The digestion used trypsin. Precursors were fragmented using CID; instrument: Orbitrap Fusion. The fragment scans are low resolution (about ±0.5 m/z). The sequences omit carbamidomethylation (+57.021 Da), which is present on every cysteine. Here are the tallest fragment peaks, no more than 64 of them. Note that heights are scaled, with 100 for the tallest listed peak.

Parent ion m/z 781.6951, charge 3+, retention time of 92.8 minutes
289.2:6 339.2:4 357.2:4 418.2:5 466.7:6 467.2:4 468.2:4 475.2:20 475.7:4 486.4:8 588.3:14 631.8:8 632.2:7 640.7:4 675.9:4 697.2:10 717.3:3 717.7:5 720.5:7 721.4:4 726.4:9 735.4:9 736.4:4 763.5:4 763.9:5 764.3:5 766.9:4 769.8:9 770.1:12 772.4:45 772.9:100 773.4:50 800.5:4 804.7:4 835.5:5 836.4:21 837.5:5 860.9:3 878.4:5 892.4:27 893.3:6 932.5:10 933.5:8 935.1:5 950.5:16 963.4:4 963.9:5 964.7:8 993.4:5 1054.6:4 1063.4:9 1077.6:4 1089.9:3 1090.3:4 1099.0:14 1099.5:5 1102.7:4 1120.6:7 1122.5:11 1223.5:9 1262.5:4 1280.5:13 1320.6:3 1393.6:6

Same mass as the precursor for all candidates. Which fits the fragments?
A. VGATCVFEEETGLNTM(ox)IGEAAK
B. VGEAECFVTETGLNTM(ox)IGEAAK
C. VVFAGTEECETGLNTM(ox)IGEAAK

Select B (VGEAECFVTETGLNTM(ox)IGEAAK). Matched b and y ions: 18 for A, 20 for B and 18 for C.

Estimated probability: 0.99
Ions assigned:
| m/z | ion |
|---|---|
| 289.2 | y3 |
| 339.2 | b4-18 |
| 357.2 | b4 |
| 418.2 | y4 |
| 468.2 | b5-18 |
| 475.2 | y5 |
| 486.4 | b5 |
| 588.3 | y6 |
| 631.8 | b12-18^2 |
| 675.9 | y13^2 |
| 697.2 | b13^2 |
| 726.4 | y14^2 |
| 735.4 | y7 |
| 736.4 | y7 M+1 |
| 836.4 | y8 |
| 837.5 | y8 M+1 |
| 878.4 | b16^2 |
| 892.4 | b8 |
| 893.3 | b8 M+1 |
| 932.5 | y9-18 |
| 935.1 | b17^2 |
| 950.5 | y9 |
| 963.4 | b18^2 |
| 993.4 | b9 |
| 1054.6 | b20-18^2 |
| 1063.4 | b20^2 or y10 |
| 1099.0 | b21^2 |
| 1120.6 | y11 |
| 1122.5 | b10 or y21^2 |
| 1223.5 | b11 |
| 1280.5 | b12 |
| 1393.6 | b13 |